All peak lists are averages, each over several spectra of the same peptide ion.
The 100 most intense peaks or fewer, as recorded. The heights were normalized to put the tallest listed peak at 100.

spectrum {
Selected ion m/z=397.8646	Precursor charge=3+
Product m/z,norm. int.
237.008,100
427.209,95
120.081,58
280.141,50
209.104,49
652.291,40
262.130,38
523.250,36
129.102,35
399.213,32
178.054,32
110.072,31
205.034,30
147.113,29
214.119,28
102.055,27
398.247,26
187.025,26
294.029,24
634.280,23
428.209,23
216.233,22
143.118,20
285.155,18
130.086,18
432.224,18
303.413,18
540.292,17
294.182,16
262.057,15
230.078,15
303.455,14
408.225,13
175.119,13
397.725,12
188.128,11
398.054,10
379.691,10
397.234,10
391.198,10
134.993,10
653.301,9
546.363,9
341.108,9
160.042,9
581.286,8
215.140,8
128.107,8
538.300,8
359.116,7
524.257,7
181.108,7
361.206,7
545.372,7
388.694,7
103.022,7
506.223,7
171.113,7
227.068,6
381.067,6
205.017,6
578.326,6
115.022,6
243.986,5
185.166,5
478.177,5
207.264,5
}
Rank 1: HAAFLEDNFK 99%
Modifications: none
Molecular formula: C55H78N14O16
Calculated monoisotopic mass: 1190.5720 Da
Cleavages seen: 8 of 9
Order taken from the database: H1-A2
Ions assigned: 147.113 -> y1, 294.182 -> y2, 408.225 -> y3, 523.250 -> y4, 262.130 -> y4(2+), 652.291 -> y5, 209.104 -> b2, 280.141 -> b3, 427.209 -> b4, 540.292 -> b5, 129.102 -> y1-18, 130.086 -> y1-17, 391.198 -> y3-17, 506.223 -> y4-17, 634.280 -> y5-18, 181.108 -> a2, 399.213 -> a4, 230.078 -> int(DN), 341.108 -> int(EDN-18), 359.116 -> int(EDN), 102.055 -> Imm-E, 110.072 -> Imm-H, 120.081 -> Imm-F, 428.209 -> b4 M+1, 524.257 -> y4 M+1, 653.301 -> y5 M+1

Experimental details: Material from Escherichia coli was analysed. These are HCD spectra.